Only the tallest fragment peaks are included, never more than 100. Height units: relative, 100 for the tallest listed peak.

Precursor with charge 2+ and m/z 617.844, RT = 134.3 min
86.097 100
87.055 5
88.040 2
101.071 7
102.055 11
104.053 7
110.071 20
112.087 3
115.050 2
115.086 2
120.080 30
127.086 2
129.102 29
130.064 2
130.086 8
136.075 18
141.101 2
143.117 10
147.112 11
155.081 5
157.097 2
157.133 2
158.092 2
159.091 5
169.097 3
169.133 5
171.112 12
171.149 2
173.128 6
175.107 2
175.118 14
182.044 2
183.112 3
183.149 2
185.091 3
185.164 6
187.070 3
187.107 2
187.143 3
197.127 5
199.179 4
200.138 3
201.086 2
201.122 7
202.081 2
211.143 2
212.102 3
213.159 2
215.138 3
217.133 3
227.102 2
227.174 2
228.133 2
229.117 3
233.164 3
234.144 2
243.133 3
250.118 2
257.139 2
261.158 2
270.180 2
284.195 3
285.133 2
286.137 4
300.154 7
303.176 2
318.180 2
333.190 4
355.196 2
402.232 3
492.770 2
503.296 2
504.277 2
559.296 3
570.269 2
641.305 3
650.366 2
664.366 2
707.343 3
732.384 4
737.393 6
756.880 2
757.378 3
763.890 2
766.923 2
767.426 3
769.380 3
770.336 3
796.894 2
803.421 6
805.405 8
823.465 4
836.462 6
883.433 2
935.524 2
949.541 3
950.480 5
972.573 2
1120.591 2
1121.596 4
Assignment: LGEVVSFGLWK [99%]
Modifications: none
Calculated monoisotopic mass: 1233.6758 Da
Intensity explained: 48%
Backbone bonds with an ion: 9 of 10
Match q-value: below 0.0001
Precursor neutral mass: 1233.673 Da
Assigned peaks: imm(L/I) at 86.10; imm(F) at 120.08; y1-H2O at 129.10; b2 at 171.11; imm(E) at 102.06; y1 at 147.11; a2 at 143.12; y1-NH3 at 130.09; b3 at 300.15; y7 at 836.46; y6 at 737.39; imm(W) at 159.09; y2 at 333.19; int(GEV) at 286.14; b7 at 732.38; y10 at 1121.60; y5 at 650.37; y8 at 935.52; y4 at 503.30; int(FGL) at 318.18

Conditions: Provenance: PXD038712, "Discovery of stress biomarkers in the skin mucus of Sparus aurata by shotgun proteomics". organism=Sparus aurata. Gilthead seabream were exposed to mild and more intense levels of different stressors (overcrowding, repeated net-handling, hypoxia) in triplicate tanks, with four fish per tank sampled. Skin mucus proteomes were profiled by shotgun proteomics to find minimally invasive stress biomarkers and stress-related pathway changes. Cleaved with trypsin. Instrument of acquisition: Q Exactive.